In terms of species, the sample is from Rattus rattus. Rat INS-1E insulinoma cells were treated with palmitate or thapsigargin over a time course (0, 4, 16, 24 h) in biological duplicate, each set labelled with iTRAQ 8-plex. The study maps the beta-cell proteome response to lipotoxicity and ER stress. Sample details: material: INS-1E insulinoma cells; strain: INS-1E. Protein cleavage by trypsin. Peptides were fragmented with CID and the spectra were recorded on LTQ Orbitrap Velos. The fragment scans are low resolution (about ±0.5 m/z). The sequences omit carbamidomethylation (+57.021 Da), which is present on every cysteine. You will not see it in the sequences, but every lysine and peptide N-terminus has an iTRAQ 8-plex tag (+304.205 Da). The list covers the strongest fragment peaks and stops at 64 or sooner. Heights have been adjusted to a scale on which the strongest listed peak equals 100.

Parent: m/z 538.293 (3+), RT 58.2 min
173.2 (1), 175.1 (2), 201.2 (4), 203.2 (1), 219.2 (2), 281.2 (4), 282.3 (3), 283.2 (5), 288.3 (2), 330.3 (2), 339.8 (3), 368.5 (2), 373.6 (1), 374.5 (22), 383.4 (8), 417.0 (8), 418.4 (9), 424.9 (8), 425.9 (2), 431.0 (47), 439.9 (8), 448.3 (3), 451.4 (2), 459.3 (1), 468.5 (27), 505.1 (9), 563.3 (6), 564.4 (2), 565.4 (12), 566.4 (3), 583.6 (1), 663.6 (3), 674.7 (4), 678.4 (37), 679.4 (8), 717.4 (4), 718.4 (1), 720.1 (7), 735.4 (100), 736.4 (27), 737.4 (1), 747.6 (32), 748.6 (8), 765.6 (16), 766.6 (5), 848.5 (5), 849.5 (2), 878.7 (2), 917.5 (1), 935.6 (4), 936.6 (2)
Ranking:
  LFLSIGDDCLR (confidence 0.99)
PTMs: only the fixed ones; Molecular formula: C64[13C]7H117N18[15N]O21S; Monoisotopic mass: 1611.8597 Da; Backbone bonds with an ion: 10 of 10
Peak annotations: y2 (288.3); y6++ (368.5); b1 (418.4); y7++ (424.9); b5-H2O++ (431.0); b5++ (439.9); y3 (448.3); y8++ or b6++ (468.5); y4 (563.3); y4 iso1 (564.4); b2 (565.4); b2 iso1 (566.4); b9++ (663.6); y5 (678.4); y5 iso1 (679.4); y6-H2O (717.4); y6-H2O iso1 (718.4); b10++ (720.1); y6 (735.4); y6 iso1 (736.4); b4-H2O (747.6); b4-H2O iso1 (748.6); b4 (765.6); b4 iso1 (766.6); y7 (848.5); y7 iso1 (849.5); b5 (878.7); y8 (935.6); y8 iso1 (936.6)